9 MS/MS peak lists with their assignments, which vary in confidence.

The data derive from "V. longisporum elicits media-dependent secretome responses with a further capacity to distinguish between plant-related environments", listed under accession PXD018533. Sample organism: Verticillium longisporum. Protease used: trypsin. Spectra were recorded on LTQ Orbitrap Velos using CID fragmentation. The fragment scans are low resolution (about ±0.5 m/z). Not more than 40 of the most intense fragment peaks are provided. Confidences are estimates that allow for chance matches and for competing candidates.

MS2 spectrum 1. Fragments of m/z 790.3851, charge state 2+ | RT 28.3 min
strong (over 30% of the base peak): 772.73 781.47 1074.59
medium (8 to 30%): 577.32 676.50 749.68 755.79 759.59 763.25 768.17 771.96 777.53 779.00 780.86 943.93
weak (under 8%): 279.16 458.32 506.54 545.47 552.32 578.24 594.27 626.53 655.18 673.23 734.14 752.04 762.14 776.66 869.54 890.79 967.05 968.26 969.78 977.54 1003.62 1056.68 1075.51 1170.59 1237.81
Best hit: unassigned

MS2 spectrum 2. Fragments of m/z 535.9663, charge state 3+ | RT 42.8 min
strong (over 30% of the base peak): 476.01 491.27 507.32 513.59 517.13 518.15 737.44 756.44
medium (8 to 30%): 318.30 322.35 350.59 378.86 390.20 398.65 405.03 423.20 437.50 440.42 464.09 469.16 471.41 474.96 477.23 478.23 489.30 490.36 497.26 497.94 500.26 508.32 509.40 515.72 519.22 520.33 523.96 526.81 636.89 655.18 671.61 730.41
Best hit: unassigned

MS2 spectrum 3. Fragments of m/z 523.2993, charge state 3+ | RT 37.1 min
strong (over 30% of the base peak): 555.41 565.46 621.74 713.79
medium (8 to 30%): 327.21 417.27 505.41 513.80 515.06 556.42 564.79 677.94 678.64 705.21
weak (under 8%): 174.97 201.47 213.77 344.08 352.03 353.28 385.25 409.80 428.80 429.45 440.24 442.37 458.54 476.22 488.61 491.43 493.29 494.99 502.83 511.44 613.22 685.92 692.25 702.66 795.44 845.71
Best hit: AAAILANSDLKDLPR
P(correct): 0.95
Labelled peaks:
y1 174.97
b4 327.21
y3 385.25
y7++ 428.80
b5 440.24
b6-H2O 493.29
b6 511.44
y10++ 564.79
y11++ 621.74
y12++ 677.94
y13++ 713.79

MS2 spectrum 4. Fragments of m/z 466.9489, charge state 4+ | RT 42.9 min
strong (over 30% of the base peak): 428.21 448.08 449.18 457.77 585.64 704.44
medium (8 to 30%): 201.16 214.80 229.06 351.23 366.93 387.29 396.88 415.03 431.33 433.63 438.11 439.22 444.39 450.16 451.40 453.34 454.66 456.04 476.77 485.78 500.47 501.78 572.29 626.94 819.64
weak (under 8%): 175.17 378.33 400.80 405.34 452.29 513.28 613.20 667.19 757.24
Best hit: unknown

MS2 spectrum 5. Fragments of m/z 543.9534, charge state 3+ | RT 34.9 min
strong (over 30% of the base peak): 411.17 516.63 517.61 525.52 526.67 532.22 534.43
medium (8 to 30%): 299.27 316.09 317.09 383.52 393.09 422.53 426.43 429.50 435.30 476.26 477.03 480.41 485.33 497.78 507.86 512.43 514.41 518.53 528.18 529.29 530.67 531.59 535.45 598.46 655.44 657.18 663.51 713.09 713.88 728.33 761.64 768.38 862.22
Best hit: DKLQLGLTDENEVR
P(correct): 0.80
Other possibilities: none of these [0.20]
Labelled peaks:
b8-H2O++ 426.43
b8++ 435.30
b4 485.33
y9++ 516.63
b5 598.46
b6 655.44
b13++ 728.33
b7 768.38

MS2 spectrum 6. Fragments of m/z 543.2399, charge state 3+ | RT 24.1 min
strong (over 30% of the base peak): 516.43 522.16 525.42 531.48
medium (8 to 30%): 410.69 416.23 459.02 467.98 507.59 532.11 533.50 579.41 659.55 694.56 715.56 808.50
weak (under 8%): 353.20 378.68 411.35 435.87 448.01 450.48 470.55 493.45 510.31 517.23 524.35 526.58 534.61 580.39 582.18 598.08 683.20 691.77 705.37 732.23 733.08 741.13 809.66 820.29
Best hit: no reliable match

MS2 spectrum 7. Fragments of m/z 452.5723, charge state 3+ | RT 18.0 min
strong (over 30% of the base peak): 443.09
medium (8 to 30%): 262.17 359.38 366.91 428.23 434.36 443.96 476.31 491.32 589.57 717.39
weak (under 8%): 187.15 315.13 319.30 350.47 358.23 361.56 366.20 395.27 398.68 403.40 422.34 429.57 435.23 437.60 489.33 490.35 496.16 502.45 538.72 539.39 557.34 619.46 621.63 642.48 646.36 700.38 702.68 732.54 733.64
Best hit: no reliable match

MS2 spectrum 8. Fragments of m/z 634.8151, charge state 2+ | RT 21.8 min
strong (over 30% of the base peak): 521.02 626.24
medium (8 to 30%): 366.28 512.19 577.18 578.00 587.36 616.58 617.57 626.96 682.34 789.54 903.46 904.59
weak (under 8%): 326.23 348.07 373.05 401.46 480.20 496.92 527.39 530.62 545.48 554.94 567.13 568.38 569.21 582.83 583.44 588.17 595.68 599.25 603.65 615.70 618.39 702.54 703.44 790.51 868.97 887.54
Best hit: unknown

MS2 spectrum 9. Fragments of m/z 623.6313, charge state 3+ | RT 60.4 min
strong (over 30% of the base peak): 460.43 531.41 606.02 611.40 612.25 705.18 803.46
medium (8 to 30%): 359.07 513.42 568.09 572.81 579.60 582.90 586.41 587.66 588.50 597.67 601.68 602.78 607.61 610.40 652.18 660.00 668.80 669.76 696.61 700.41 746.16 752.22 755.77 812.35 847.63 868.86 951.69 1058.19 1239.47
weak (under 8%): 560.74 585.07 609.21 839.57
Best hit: no confident match